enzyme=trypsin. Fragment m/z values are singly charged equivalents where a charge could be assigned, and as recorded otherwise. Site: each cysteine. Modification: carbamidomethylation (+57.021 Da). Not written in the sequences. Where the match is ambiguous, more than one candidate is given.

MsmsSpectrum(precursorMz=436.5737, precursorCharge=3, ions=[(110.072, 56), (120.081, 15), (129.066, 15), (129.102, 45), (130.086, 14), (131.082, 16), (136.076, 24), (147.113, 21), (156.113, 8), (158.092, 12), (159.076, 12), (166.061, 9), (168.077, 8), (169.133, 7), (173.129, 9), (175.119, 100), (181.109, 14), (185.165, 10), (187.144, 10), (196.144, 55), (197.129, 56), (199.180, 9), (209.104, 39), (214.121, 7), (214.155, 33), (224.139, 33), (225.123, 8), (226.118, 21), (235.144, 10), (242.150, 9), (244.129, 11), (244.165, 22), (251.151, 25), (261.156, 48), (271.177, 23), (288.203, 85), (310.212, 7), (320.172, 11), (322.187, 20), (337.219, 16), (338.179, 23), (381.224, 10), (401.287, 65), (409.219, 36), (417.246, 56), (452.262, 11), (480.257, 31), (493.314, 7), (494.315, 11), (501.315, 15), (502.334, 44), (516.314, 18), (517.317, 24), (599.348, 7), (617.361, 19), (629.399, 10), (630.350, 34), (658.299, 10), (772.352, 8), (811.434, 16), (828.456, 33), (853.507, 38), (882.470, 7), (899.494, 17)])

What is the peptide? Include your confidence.
* ASIHAPNDTIIR, 99%

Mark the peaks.
175.119: y1 +R
288.203: y2 +I
401.287: y3 +I
502.334: y4 +T
617.361: y5 +D
828.456: y7 +PN
899.494: y8 +A
159.076: b2 +AS
409.219: b4 +IH
480.257: b5 +A
158.092: y1-NH3
271.177: y2-NH3
599.348: y5-H2O
811.434: y7-NH3
882.470: y8-NH3
131.082: a2
244.165: a3
381.224: a4
452.262: a5
322.187: internal-IHA
110.072: H immonium

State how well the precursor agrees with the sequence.
Error -0.1 ppm vs. calculated m/z 436.5737.

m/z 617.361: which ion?
m/z 617.361 = y5; the last 5 residues (DTIIR), charge 1+.

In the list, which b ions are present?
b2, b4 and b5.

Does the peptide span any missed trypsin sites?
No.